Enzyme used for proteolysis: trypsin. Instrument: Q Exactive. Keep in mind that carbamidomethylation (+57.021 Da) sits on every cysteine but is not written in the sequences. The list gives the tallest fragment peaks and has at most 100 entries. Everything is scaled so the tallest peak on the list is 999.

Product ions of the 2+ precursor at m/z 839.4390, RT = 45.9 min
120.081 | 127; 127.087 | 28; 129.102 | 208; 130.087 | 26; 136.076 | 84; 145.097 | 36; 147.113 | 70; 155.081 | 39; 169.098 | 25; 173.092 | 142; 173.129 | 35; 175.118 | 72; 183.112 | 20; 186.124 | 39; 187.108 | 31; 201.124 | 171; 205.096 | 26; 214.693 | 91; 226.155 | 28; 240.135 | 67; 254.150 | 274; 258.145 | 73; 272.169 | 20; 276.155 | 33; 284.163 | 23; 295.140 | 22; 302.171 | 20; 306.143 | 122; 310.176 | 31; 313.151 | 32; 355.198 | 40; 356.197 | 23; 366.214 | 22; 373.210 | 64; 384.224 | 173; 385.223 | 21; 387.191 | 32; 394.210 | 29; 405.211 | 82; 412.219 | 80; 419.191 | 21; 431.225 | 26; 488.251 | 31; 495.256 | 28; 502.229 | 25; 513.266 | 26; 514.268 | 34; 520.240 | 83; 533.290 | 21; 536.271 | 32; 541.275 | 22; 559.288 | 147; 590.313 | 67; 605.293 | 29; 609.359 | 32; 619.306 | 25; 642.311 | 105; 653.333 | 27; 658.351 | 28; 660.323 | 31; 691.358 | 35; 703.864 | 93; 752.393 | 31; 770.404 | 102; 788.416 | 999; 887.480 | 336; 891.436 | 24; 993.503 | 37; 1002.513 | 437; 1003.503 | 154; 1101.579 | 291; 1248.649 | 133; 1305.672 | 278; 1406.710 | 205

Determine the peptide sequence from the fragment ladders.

Precursor: m/z 839.4390; charge: 2+; neutral mass: 1676.863 Da.

y ladder, starting at 19.018 for water plus a proton, read from the C-terminus:
y1 147.113: +128.095 = K
y2 276.155: +129.042 = E
y4 533.290: +257.135 = maybe A + W, or E + K, or R + T; order not shown
y5 590.313: +57.023 = G
y6 691.358: +101.045 = T
y7 788.416: +97.058 = P
y8 887.480: +99.064 = V
y9 1002.513: +115.033 = D
y10 1101.579: +99.066 = V
y11 1248.649: +147.070 = F
y12 1305.672: +57.023 = G
y13 1406.710: +101.038 = T
Going from the last y ion to the whole peptide (MH+): 271.16 = an open gap

b ladder as read from the N-terminus, with a proton (1.007) as the base:
b2 173.092: +172.085 = maybe A + T; order not shown
b4 373.210: +200.118 = maybe L/I + S, or T + V; order not shown

Between the cleavages of b 173.092 and y 1406.710, by the precursor mass: 99.08 = V

Sequence with mass gaps: {172.085}VTGFVDVPTG{257.135}EK.

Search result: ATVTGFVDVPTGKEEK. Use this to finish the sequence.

172.085: AT, 172.085 by calculation
257.135: KE, 257.138 by calculation
Total: 1676.862 Da calculated, 1676.863 Da from the precursor.

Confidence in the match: 0.99
Assigned peaks: y1 147.113 | y2 276.155 | y4 533.290 | y5 590.313 | y6 691.358 | y7 788.416 | y8 887.480 | y9 1002.513 | y10 1101.579 | y11 1248.649 | y12 1305.672 | y12²⁺ 653.333 | y13 1406.710 | y13²⁺ 703.864 | b2 173.092 | b4 373.210 | y1-H2O 129.102 | y1-NH3 130.087 | y2-H2O 258.145 | y3-H2O 387.191 | y7-H2O 770.404 | b2-H2O 155.081 | b3-H2O 254.150 | b4-H2O 355.198 | b5-H2O 412.219 | b6-H2O 559.288 | b7-H2O 658.351 | a2 145.097 | int TV-CO 173.129 | int TV-H2O 183.112 | int GK 186.124 | int TV 201.124 | int GF 205.096 | int TVT-H2O 284.163 | int TVT 302.171 | int TGF 306.143 | int PTGK 384.224 | int VTGF 405.211 | int GFVD 419.191 | int PTGKE 513.266 | int PTGKEE 642.311 | Imm-F 120.081